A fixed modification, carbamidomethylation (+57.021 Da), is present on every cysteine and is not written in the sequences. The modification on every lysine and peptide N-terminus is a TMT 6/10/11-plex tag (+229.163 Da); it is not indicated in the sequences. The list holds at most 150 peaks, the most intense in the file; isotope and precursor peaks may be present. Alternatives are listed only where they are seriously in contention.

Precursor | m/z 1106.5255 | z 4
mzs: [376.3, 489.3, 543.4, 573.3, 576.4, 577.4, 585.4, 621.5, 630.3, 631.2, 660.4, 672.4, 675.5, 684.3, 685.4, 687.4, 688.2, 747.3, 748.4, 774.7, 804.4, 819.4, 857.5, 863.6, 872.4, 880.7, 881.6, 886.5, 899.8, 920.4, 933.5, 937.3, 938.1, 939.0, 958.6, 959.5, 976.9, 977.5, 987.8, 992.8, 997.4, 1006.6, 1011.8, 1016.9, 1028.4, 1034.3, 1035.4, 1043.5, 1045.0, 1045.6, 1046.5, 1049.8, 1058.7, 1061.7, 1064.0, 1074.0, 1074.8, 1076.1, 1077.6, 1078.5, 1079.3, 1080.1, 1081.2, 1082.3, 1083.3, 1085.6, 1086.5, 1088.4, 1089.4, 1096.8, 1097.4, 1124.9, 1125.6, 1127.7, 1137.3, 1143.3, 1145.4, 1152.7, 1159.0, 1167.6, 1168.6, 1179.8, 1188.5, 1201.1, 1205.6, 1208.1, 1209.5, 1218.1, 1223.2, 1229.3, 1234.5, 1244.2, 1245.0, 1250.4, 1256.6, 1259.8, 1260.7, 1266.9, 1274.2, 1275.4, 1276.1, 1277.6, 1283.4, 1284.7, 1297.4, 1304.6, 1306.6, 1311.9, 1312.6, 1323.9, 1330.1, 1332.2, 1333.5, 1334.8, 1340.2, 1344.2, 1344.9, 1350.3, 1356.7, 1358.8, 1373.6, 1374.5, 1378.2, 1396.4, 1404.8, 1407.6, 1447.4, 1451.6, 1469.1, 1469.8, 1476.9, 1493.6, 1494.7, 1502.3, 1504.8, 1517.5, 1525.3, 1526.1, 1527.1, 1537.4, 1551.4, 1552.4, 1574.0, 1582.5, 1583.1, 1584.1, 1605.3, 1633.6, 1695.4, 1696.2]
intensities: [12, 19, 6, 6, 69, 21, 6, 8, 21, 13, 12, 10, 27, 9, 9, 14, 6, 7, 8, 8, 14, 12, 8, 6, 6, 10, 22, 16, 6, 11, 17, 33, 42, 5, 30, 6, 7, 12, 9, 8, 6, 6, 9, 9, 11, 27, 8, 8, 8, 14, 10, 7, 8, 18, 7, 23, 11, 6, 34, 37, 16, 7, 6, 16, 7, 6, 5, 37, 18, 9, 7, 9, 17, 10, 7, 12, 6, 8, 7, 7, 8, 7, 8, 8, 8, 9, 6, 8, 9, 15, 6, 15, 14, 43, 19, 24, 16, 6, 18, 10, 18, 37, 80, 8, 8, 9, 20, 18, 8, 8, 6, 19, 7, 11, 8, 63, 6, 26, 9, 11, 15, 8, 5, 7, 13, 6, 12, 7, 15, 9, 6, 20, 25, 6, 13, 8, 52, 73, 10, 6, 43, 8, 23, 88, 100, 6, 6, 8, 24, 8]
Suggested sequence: MAVESPSDSAENGQQIMDEPM(ox)GEEEINPQTEEVSIK, 0.75; alternatively MAVESPSDSAENGQQIM(ox)DEPMGEEEINPQTEEVSIK, 0.10
Too few site-determining ions to place the modification firmly.
Protein match: Ribosomal protein S6 kinase alpha-3 (RPS6KA3, P51812)
Assignments, taking the likeliest candidate:
376.3 → y_1
489.3 → y_2
576.4 → y_3
675.5 → y_4
804.4 → y_5
933.5 → y_6
1259.8 → y_9
1373.6 → y_10
1088.4 → y_17²⁺
1152.7 → y_18²⁺
1332.2 → y_21²⁺
660.4 → b_4
747.3 → b_5
1333.5 → b_11
1504.8 → b_13
1340.2 → b_23²⁺
1404.8 → b_24²⁺
1469.1 → b_25²⁺
1526.1 → b_26²⁺
1583.1 → b_27²⁺
1695.4 → b_29²⁺
1028.4 → b_8-H2O
577.4 → y_3 13C
1260.7 → y_9 13C
1374.5 → y_10 13C

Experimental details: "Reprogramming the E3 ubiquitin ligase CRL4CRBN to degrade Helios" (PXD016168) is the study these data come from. This one is from Homo sapiens. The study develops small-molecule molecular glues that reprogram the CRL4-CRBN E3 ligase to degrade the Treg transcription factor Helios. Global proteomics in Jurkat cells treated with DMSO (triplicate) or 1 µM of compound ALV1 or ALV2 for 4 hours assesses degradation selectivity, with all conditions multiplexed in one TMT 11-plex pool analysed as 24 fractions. Experimental condition: run type: fraction series; strain: Jurkat; material: cells; health: T-cell acute lymphoblastic leukemia cell line; time: 4 hours; tmt channels: vehicle (DMSO) x3, ALV1 1 µM, ALV2 1 µM; fraction: 2. The digest was prepared with trypsin. Instrument: Orbitrap Fusion Lumos; fragmentation: CID. Fragment masses are of low resolution, good to about 0.5 m/z.